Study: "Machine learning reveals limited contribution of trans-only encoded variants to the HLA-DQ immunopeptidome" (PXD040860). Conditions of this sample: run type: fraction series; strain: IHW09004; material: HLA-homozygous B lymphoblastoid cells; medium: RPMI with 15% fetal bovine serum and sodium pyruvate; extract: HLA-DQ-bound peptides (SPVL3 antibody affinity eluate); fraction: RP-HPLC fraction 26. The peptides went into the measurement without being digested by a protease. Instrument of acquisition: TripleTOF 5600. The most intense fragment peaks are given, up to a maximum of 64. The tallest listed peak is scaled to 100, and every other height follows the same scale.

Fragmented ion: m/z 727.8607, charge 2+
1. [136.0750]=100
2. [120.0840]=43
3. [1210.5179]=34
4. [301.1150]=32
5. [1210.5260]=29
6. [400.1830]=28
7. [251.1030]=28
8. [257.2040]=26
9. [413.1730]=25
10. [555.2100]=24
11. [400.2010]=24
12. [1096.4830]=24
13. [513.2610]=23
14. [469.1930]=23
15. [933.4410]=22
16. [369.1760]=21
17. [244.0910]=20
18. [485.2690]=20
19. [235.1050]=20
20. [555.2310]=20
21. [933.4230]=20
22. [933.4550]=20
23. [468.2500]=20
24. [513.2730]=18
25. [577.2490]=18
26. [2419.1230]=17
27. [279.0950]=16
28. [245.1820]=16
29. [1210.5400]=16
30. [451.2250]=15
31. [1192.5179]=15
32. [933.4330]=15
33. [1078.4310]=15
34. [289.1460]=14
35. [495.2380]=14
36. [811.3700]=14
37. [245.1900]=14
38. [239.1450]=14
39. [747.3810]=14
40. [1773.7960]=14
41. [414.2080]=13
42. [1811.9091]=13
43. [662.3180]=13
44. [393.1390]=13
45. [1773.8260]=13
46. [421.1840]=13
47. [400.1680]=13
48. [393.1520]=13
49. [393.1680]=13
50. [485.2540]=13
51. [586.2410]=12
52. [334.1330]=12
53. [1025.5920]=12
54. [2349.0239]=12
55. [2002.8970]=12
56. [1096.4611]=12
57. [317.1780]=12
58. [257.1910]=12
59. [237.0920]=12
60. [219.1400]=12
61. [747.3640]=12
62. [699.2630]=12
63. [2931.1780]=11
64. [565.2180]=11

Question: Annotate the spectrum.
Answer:
245.1820 y2 +LL
400.1830 b4
513.2610 b5 +I
747.3640 b7 +SF
933.4330 b9 +AD
1096.4830 b10 +Y
1210.5400 b11 +N
495.2380 b5-H2O
1192.5179 b11-H2O
485.2690 a5
301.1150 internal GDQ
334.1330 internal FAD
393.1390 internal DYN
136.0750 imm(Y)

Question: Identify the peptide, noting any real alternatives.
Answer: VGDQISFADYNLL, probability 0.99

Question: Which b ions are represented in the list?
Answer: b4, b5, b7, b9, b10 and b11.

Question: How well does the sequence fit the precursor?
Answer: Calculated m/z 727.8617 implies an error of -1.4 ppm.

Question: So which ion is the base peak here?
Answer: The m/z 136.0750 peak is imm(Y), meaning the immonium ion of tyrosine.

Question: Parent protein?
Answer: Glutathione S-transferase P (GSTP1, P09211), residues 145 to 157.